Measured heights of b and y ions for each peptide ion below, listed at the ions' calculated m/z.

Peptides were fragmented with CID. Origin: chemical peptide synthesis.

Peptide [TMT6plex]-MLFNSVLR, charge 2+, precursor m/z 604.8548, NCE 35
[175.119, 14] <y1>
[288.203, 5] <y2>
[361.211, 56] <b1>
[387.271, 5] <y3>
[474.295, 64] <b2>
[588.346, 25] <y5>
[621.363, 26] <b3>
[735.415, 90] <y6>
[822.438, 68] <b5>
[848.499, 100] <y7>
[921.507, 99] <b6>
[1034.591, 73] <b7>

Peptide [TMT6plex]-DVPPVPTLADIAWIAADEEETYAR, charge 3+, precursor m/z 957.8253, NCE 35
[409.219, 27] <y3>
[444.266, 64] <b2>
[510.267, 36] <y4>
[542.233, 9] <y9(2+)>
[639.310, 45] <y5>
[727.333, 18] <y12(2+)>
[737.440, 91] <b5>
[762.852, 9] <y13(2+)>
[768.352, 27] <y6>
[876.907, 18] <y15(2+)>
[897.395, 55] <y7>
[912.426, 36] <y16(2+)>
[935.540, 36] <b7>
[1012.422, 91] <y8>
[1019.492, 18] <y18(2+)>
[1048.624, 9] <b8>
[1068.018, 18] <y19(2+)>
[1083.459, 100] <y9>
[1117.552, 9] <y20(2+)>
[1119.661, 18] <b9>
[1154.496, 82] <y10>
[1214.605, 18] <y22(2+)>
[1234.688, 9] <b10>
[1264.139, 9] <y23(2+)>
[1267.580, 18] <y11>
[1347.772, 18] <b11>
[1418.809, 45] <b12>
[1453.659, 18] <y12>
[1604.889, 9] <b13>
[1717.973, 18] <b14>

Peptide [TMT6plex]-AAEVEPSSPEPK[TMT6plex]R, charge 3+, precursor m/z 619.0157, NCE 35
[301.207, 4] <b1>
[315.218, 15] <y3(2+)>
[372.244, 2] <b2>
[428.266, 7] <y5(2+)>
[471.782, 3] <y6(2+)>
[501.287, 12] <b3>
[515.298, 1] <y7(2+)>
[563.825, 100] <y8(2+)>
[600.355, 8] <b4>
[628.346, 2] <y9(2+)>
[629.430, 2] <y3>
[677.880, 13] <y10(2+)>
[729.398, 51] <b5>
[742.401, 3] <y11(2+)>
[777.920, 18] <y12(2+)>
[840.964, 9] <b12(2+)>
[855.525, 5] <y5>
[913.483, 2] <b7>
[1000.515, 3] <b8>
[1126.642, 3] <y8>
[1226.610, 3] <b10>

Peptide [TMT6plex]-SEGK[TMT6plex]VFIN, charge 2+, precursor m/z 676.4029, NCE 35
[317.202, 4] <b1>
[393.213, 1] <y3>
[430.766, 11] <b4(2+)>
[446.245, 14] <b2>
[480.300, 30] <b5(2+)>
[492.282, 1] <y4>
[503.266, 3] <b3>
[518.305, 2] <y7(2+)>
[553.834, 91] <b6(2+)>
[610.376, 100] <b7(2+)>
[849.540, 1] <y5>
[860.524, 2] <b4>
[906.561, 12] <y6>
[959.593, 4] <b5>
[1035.604, 4] <y7>
[1106.661, 4] <b6>

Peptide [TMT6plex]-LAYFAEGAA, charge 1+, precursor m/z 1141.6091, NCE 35
[343.254, 6] <b1>
[414.291, 17] <b2>
[577.355, 37] <b3>
[724.423, 52] <b4>
[795.460, 50] <b5>
[924.503, 93] <b6>
[981.524, 63] <b7>
[1052.561, 100] <b8>

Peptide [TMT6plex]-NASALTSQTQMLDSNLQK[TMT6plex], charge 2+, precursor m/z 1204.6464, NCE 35
[344.213, 3] <b1>
[376.276, 15] <y1>
[415.250, 11] <b2>
[502.282, 23] <b3>
[504.334, 9] <y2>
[573.319, 30] <b4>
[617.418, 7] <y3>
[686.403, 33] <b5>
[731.461, 10] <y4>
[787.451, 28] <b6>
[818.493, 100] <y5>
[874.483, 13] <b7>
[933.520, 32] <y6>
[1002.542, 21] <b8>
[1046.604, 21] <y7>
[1103.589, 16] <b9>
[1177.645, 31] <y8>
[1231.648, 13] <b10>
[1305.703, 12] <y9>
[1362.688, 23] <b11>
[1406.751, 32] <y10>
[1475.773, 21] <b12>
[1534.810, 8] <y11>
[1590.799, 52] <b13>
[1621.842, 24] <y12>
[1677.832, 5] <b14>
[1722.889, 22] <y13>
[1791.874, 4] <b15>
[1835.973, 9] <y14>
[1904.958, 7] <b16>
[1907.010, 4] <y15>
[1994.043, 8] <y16>

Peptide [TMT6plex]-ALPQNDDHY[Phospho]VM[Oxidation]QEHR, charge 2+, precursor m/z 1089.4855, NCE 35
[312.178, 4] <y2>
[414.291, 51] <b2>
[441.220, 3] <y3>
[569.279, 5] <y4>
[639.403, 7] <b4>
[716.314, 6] <y5>
[753.446, 12] <b5>
[770.288, 9] <y11(2+)>
[815.383, 6] <y6>
[834.317, 12] <y12(2+)>
[868.473, 68] <b6>
[869.379, 18] <b12(2+)>
[882.843, 13] <y13(2+)>
[933.900, 1] <b13(2+)>
[939.385, 11] <y14(2+)>
[983.500, 100] <b7>
[1002.430, 5] <b14(2+)>
[1120.558, 9] <b8>
[1195.471, 58] <y8>
[1310.498, 37] <y9>
[1363.588, 6] <b9>
[1425.525, 6] <y10>
[1462.656, 6] <b10>
[1539.568, 3] <y11>
[1609.692, 1] <b11>
[1667.627, 12] <y12>
[1737.750, 1] <b12>
[1764.680, 23] <y13>
[1866.793, 6] <b13>
[1877.764, 2] <y14>

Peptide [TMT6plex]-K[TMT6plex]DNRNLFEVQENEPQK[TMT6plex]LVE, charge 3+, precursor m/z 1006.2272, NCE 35
[351.731, 1] <b2(2+)>
[359.239, 1] <y4(2+)>
[471.795, 2] <y6(2+)>
[486.803, 2] <b4(2+)>
[543.825, 5] <b5(2+)>
[587.428, 10] <b1>
[600.367, 4] <b6(2+)>
[673.901, 13] <b7(2+)>
[702.455, 73] <b2>
[717.471, 9] <y4>
[721.888, 2] <y10(2+)>
[738.422, 42] <b8(2+)>
[771.422, 3] <y11(2+)>
[787.956, 12] <b9(2+)>
[816.498, 3] <b3>
[835.944, 2] <y12(2+)>
[845.529, 3] <y5>
[851.986, 17] <b10(2+)>
[909.478, 7] <y13(2+)>
[916.507, 38] <b11(2+)>
[942.582, 77] <y6>
[966.020, 4] <y14(2+)>
[972.599, 6] <b4>
[973.528, 63] <b12(2+)>
[1038.050, 64] <b13(2+)>
[1071.625, 8] <y7>
[1086.642, 4] <b5>
[1101.092, 1] <y16(2+)>
[1150.605, 22] <b15(2+)>
[1158.113, 100] <y17(2+)>
[1185.668, 16] <y8>
[1199.726, 2] <b6>
[1215.627, 6] <y18(2+)>
[1314.710, 10] <y9>
[1346.794, 4] <b7>
[1385.776, 4] <b17(2+)>
[1435.311, 1] <b18(2+)>
[1442.769, 5] <y10>
[1475.837, 4] <b8>
[1541.837, 8] <y11>
[1574.906, 3] <b9>
[1670.880, 2] <y12>
[1702.964, 1] <b10>